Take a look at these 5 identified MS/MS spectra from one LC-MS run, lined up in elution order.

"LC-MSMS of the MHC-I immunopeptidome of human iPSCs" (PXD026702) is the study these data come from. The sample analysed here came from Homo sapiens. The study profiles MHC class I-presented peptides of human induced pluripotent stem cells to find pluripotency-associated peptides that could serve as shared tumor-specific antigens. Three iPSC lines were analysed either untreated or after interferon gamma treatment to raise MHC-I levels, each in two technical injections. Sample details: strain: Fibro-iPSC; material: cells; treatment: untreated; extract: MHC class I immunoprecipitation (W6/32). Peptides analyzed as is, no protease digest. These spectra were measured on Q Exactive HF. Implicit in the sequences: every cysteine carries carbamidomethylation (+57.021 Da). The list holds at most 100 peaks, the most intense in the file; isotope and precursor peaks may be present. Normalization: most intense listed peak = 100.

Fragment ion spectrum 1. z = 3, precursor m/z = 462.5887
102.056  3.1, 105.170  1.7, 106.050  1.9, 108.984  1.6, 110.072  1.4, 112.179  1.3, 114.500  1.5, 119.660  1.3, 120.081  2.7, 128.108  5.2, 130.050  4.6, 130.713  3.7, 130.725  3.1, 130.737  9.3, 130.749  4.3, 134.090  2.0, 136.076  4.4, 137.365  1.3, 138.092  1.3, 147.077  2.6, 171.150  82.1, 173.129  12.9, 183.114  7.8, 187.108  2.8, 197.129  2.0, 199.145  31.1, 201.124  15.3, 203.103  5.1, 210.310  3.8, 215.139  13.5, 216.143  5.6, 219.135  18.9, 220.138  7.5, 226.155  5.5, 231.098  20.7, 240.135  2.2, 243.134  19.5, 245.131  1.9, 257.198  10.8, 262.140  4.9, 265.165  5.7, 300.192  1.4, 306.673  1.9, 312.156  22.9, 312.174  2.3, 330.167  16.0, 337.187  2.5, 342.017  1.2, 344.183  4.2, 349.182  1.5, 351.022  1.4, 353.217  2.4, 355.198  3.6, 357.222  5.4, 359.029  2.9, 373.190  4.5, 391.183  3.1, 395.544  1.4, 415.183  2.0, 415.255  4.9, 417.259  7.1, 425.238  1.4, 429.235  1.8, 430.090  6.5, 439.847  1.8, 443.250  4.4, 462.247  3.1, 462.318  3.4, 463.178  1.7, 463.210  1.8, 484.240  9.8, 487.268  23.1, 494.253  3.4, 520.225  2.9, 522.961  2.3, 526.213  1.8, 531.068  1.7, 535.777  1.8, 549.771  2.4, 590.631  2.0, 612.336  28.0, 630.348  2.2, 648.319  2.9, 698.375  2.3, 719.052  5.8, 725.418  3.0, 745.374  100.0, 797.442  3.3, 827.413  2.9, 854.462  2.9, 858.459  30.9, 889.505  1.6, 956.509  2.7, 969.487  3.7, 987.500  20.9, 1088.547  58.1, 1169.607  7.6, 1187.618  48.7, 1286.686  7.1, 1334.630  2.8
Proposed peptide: VVVTEIPKEEKD [confident]
Precursor mass error: -0.5 ppm
Taxon: Homo sapiens
Fragment matches: 102.056 -> imm(E); 171.150 -> a2; 173.129 -> internal VT-CO; 183.114 -> internal VT-H2O; 199.145 -> b2; 201.124 -> internal VT; 203.103 -> internal TE-CO; 215.139 -> internal EI-CO; 226.155 -> internal PK; 231.098 -> internal TE; 243.134 -> internal EI; 262.140 -> y2; 300.192 -> internal VVT; 312.156 -> internal VTE-H2O; 330.167 -> internal VTE; 337.187 -> internal PKE-H2O; 344.183 -> internal TEI; 355.198 -> internal PKE; 373.190 -> y6++; 391.183 -> y3; 429.235 -> internal VVTE; 443.250 -> internal VTEI; 484.240 -> internal PKEE; 494.253 -> y8++; 520.225 -> y4; 535.777 -> y9-H2O++; 612.336 -> internal PKEEK; 648.319 -> y5; 745.374 -> y6; 858.459 -> y7; 969.487 -> y8-H2O; 987.500 -> y8; 1088.547 -> y9; 1169.607 -> y10-H2O; 1187.618 -> y10; 1286.686 -> y11

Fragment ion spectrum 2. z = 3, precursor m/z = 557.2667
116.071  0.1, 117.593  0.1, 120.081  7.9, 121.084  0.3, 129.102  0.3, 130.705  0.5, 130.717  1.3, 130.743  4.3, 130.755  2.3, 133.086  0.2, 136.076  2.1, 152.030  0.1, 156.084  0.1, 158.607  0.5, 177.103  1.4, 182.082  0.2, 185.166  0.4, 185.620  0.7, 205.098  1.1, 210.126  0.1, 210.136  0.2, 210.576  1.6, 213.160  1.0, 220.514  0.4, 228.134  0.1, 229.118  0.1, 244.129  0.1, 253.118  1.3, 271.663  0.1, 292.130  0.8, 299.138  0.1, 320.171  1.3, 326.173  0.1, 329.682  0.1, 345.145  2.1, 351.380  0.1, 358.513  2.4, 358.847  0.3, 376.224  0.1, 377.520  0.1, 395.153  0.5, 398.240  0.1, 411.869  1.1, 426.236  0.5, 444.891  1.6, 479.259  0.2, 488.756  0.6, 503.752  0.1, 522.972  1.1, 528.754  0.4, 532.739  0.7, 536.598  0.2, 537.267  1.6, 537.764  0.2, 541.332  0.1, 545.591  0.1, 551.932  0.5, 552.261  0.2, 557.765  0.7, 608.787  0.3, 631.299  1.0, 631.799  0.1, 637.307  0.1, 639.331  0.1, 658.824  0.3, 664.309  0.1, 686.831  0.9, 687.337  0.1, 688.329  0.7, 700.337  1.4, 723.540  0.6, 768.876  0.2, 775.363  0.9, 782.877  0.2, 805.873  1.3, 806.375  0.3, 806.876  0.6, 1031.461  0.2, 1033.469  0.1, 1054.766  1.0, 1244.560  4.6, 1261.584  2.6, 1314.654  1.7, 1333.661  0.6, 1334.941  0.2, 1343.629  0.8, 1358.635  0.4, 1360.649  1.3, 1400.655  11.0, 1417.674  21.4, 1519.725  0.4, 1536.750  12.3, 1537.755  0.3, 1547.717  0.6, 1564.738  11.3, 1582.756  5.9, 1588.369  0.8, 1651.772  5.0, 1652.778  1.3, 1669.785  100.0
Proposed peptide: RGRPGDRYDGMVGFS [probable]
Precursor mass error: -0.5 ppm
Taxon: Homo sapiens
Fragment matches: 120.081 -> imm(F); 121.084 -> imm(F) 13C; 136.076 -> imm(Y); 177.103 -> b3-NH3++; 185.620 -> b3++; 253.118 -> y2; 292.130 -> y3-H2O; 320.171 -> b6++; 528.754 -> b9-NH3++; 537.267 -> b9++; 537.764 -> b9++ 13C; 631.299 -> b11++; 631.799 -> b11++ 13C; 639.331 -> b6; 700.337 -> b13-H2O++; 782.877 -> b14++; 1031.461 -> y9; 1244.560 -> b11-NH3; 1261.584 -> b11; 1343.629 -> b12-NH3; 1360.649 -> b12; 1400.655 -> b13-NH3; 1417.674 -> b13; 1536.750 -> a14; 1537.755 -> a14 13C; 1547.717 -> b14-NH3; 1564.738 -> b14; 1669.785 -> precursor

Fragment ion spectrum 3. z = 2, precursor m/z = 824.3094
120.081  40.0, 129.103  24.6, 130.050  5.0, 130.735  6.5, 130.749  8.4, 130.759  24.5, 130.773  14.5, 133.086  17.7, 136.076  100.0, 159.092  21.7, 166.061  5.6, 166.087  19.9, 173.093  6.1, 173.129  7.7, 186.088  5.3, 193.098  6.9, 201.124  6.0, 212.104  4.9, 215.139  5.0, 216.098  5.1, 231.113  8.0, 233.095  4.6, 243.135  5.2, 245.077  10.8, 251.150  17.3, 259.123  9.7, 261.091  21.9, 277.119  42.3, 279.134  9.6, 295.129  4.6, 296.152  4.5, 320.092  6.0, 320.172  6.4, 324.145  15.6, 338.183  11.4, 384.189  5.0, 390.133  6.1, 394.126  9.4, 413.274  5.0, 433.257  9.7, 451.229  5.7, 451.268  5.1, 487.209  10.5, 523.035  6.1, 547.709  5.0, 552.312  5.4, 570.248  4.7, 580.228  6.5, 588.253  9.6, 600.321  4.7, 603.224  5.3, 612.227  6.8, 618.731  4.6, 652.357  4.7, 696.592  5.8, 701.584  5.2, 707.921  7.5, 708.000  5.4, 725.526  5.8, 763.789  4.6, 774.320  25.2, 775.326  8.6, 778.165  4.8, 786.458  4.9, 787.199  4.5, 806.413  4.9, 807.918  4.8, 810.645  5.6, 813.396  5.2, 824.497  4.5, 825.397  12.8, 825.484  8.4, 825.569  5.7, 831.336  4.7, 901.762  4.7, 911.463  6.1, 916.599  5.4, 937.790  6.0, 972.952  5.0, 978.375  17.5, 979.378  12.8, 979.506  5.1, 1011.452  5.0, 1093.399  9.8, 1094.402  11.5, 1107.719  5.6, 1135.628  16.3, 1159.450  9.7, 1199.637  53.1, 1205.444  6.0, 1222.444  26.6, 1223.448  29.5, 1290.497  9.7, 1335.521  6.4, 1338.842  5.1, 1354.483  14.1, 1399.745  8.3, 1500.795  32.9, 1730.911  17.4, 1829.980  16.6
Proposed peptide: HWYTGEGM(+15.99)DEMEF [confident]
Precursor mass error: +1.5 ppm
Fragment matches: 120.081 -> imm(F); 136.076 -> imm(Y); 159.092 -> imm(W); 166.087 -> y1; 277.119 -> y2-H2O; 295.129 -> y2; 296.152 -> a2; 320.092 -> internal GM(+15.99)D; 324.145 -> b2; 390.133 -> internal EME; 487.209 -> b3; 570.248 -> b4-H2O; 588.253 -> b4; 774.320 -> b6; 775.326 -> b6 13C; 831.336 -> b7; 978.375 -> b8; 979.378 -> b8 13C; 1093.399 -> b9; 1094.402 -> b9 13C; 1222.444 -> b10; 1223.448 -> b10 13C

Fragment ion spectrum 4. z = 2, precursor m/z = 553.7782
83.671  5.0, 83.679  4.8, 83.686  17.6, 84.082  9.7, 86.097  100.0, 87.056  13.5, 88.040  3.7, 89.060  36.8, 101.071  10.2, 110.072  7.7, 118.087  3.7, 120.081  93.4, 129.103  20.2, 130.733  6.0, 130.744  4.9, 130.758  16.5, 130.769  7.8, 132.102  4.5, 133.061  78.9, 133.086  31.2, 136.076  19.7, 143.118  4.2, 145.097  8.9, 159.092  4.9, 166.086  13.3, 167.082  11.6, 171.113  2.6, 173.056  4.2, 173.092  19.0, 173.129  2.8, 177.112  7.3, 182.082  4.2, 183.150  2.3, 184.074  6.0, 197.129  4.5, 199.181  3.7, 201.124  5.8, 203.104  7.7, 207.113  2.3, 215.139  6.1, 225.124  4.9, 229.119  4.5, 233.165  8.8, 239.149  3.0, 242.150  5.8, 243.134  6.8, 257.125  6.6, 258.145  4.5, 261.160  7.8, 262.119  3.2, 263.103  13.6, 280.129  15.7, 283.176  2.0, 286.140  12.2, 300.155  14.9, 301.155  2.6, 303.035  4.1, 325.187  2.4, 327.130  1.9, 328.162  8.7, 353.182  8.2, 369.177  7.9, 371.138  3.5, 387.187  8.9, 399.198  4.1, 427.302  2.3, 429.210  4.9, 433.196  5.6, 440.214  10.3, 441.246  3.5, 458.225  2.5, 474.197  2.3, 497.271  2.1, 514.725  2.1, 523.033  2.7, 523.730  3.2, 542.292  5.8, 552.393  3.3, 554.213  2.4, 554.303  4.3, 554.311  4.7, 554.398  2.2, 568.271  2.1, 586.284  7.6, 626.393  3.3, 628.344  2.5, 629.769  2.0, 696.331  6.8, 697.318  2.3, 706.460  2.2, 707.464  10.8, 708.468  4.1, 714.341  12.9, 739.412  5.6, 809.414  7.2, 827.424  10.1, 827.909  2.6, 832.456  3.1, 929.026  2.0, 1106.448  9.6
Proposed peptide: DGLTAQQLFN [confident]
Precursor mass error: +1.3 ppm
Taxon: Homo sapiens
Fragment matches: 86.097 -> imm(L/I); 87.056 -> imm(N); 88.040 -> a1; 101.071 -> imm(Q); 120.081 -> imm(F); 133.061 -> y1; 143.118 -> internal GL-CO; 145.097 -> internal TA-CO; 171.113 -> internal GL; 173.056 -> b2; 173.092 -> internal TA; 197.129 -> internal LT-H2O; 215.139 -> internal LT; 233.165 -> internal LF-CO; 242.150 -> internal QL; 257.125 -> internal QQ; 258.145 -> a3; 261.160 -> internal LF; 262.119 -> y2-H2O; 263.103 -> y2-NH3; 280.129 -> y2; 286.140 -> b3; 328.162 -> internal AQQ; 369.177 -> b4-H2O; 387.187 -> b4; 429.210 -> internal TAQQ; 440.214 -> b5-H2O; 441.246 -> internal AQQL; 458.225 -> b5; 568.271 -> b6-H2O; 586.284 -> b6; 696.331 -> b7-H2O; 697.318 -> b7-NH3; 714.341 -> b7; 809.414 -> b8-H2O; 827.424 -> b8

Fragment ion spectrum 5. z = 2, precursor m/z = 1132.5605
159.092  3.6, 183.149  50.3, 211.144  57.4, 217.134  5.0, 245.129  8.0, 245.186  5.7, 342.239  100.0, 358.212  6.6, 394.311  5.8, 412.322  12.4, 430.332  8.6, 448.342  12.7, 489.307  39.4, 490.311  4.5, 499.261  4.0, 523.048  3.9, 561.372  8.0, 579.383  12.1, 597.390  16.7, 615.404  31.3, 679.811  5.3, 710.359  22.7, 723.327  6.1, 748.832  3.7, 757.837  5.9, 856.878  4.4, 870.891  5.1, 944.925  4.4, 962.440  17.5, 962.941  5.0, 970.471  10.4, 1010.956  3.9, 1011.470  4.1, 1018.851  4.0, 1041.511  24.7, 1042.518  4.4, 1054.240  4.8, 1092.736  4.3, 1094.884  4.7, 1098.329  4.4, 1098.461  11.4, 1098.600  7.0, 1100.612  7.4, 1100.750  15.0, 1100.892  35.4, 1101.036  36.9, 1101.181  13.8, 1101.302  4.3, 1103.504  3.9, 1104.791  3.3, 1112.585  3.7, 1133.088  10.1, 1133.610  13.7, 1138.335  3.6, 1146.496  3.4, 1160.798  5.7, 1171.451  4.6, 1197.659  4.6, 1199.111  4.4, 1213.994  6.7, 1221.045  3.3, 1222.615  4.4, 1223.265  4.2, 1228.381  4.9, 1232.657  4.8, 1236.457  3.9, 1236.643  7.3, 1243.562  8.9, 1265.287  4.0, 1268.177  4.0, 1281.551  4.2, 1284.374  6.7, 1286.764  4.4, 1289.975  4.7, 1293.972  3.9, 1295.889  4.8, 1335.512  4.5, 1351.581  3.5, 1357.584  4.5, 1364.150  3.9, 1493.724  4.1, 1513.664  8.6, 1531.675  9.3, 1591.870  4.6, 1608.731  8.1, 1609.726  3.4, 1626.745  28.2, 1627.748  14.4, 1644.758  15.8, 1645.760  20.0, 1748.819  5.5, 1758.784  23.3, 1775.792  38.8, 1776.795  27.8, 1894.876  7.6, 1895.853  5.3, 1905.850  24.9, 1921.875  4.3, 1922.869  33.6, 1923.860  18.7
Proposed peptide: SGPRTPNPYASDNSSLMFPIL [confident]
Precursor mass error: +5.4 ppm
Taxon: Homo sapiens
Fragment matches: 245.186 -> y2; 342.239 -> y3; 358.212 -> internal FPI; 489.307 -> y4; 490.311 -> y4 13C; 499.261 -> b5; 710.359 -> b7; 757.837 -> b15-NH3++; 970.471 -> b9; 1041.511 -> b10; 1042.518 -> b10 13C; 1243.562 -> b12; 1513.664 -> b15-H2O; 1531.675 -> b15; 1626.745 -> b16-H2O; 1627.748 -> b16-H2O 13C; 1644.758 -> b16; 1645.760 -> b16 13C; 1748.819 -> y16-NH3; 1758.784 -> b17-NH3; 1775.792 -> b17; 1776.795 -> b17 13C; 1894.876 -> a18; 1905.850 -> b18-NH3; 1922.869 -> b18; 1923.860 -> b18 13C